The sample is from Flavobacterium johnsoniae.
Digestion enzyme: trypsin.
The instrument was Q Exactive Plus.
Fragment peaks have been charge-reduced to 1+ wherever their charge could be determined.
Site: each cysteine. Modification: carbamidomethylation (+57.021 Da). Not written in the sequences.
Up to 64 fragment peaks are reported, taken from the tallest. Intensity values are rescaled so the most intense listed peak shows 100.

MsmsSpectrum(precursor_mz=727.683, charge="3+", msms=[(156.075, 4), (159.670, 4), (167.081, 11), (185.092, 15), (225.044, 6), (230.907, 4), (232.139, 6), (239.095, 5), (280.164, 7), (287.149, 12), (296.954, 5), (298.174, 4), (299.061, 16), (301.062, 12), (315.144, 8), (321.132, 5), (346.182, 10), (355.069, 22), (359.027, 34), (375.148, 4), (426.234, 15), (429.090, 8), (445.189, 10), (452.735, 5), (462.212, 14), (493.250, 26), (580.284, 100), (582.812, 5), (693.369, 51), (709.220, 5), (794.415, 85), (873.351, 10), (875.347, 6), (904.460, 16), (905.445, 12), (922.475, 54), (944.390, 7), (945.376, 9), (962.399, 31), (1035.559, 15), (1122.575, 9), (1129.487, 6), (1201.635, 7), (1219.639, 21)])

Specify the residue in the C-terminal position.
Arginine, R.

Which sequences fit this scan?
QWFGQEDAPSLQTLSFNGR
Conf.: 99%

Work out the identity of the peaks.
PS-H2O internal: 167.081
PS internal: 185.092
y2: 232.139
PSL-H2O internal: 280.164
a2: 287.149
PSL internal: 298.174
b2: 315.144
y3: 346.182
PSLQ internal: 426.234
b3-NH3: 445.189
y8-H2O++: 452.735
b3: 462.212
y4: 493.250
y5: 580.284
y6: 693.369
y7: 794.415
b7-H2O: 873.351
y8-H2O: 904.460
y8-NH3: 905.445
y8: 922.475
b8-H2O: 944.390
b8-NH3: 945.376
b8: 962.399
y9: 1035.559
y10: 1122.575
y11-H2O: 1201.635
y11: 1219.639

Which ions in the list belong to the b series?
b2, b3 and b8.

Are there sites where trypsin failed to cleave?
None.

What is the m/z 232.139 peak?
The m/z 232.139 peak is y2, meaning the last 2 residues (GR), charge 1+.